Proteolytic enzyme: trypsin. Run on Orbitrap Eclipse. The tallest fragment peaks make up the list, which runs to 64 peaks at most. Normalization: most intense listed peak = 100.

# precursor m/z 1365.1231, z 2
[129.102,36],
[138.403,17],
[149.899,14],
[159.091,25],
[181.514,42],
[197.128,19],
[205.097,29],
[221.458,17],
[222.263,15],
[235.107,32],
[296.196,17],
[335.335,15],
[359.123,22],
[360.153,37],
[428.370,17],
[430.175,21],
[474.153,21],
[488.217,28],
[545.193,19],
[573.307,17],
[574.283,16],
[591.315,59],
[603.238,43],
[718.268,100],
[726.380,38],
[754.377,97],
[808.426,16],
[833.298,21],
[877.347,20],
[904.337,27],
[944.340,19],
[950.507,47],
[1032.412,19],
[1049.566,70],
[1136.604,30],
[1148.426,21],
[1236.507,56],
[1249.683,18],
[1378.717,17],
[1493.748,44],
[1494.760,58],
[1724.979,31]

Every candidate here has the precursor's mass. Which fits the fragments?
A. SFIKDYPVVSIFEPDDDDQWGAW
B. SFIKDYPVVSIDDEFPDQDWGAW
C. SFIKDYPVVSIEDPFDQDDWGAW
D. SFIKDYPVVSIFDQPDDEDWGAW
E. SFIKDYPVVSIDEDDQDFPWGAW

Candidate C. Tally of matched b and y ions: 9 for A, 9 for B, 12 for C, 8 for D and 10 for E.

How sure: 0.99
Marked peaks:
ion	m/z
imm(W)	159.091
internal PV	197.128
y1	205.097
b2	235.107
internal PVV	296.196
internal DPF	360.153
internal DWGA	430.175
internal PFDQ	488.217
b5-H2O	573.307
b5-NH3	574.283
b5	591.315
internal PFDQD	603.238
internal PFDQDD	718.268
a6	726.380
b6	754.377
y7	877.347
b8	950.507
b9	1049.566
b10	1136.604
y10	1236.507
b11	1249.683
b12	1378.717
b13	1493.748
b13 M+1	1494.760